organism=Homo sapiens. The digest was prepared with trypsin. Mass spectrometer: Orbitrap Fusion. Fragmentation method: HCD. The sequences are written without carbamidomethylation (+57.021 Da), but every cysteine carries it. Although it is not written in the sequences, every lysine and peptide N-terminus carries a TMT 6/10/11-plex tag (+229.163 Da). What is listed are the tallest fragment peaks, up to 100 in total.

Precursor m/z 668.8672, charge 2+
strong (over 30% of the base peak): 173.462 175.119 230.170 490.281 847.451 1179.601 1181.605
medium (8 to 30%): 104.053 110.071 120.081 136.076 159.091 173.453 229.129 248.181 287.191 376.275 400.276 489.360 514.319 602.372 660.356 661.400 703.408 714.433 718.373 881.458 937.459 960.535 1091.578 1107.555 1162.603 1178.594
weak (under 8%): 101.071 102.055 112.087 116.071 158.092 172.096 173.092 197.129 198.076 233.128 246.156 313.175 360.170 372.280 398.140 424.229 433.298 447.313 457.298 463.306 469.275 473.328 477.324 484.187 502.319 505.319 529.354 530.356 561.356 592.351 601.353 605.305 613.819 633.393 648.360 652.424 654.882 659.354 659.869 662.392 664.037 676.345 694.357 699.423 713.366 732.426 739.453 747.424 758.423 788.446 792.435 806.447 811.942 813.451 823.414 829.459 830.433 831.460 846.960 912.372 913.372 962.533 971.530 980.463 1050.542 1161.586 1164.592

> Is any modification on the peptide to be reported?
No.

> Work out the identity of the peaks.
b6+ (847.45), y4+ (490.28), tag ion (230.17), y1+ (175.12), b7+ (960.54), Imm-F (120.08), b3+ (514.32), y8+ (937.46), b8+ (1091.58), b1+ (287.19), b9+ (1162.60), b2+ (400.28), y2-NH3+ (229.13), precursor-NH3++ (660.36), Imm-M (104.05), b5+ (732.43), y7+ (823.41), a2+ (372.28), y3-NH3+ (360.17), y1-NH3+ (158.09), y6+ (676.35), b6-NH3+ (830.43), y9+ (1050.54), Imm-R-NH3 (112.09), y2+ (246.16), y5+ (605.31)

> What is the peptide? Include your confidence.
GLNFADLMAR
How sure: almost certain, 99%

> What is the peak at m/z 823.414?
Peak m/z 823.414 -> y7+: the last 7 residues (FADLMAR), charge 1+.

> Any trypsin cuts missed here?
No missed cleavages.

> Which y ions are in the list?
y1, y2, y4, y5, y6, y7, y8 and y9.

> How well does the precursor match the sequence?
Theoretical m/z = 668.8659, thus error = +2.0 ppm.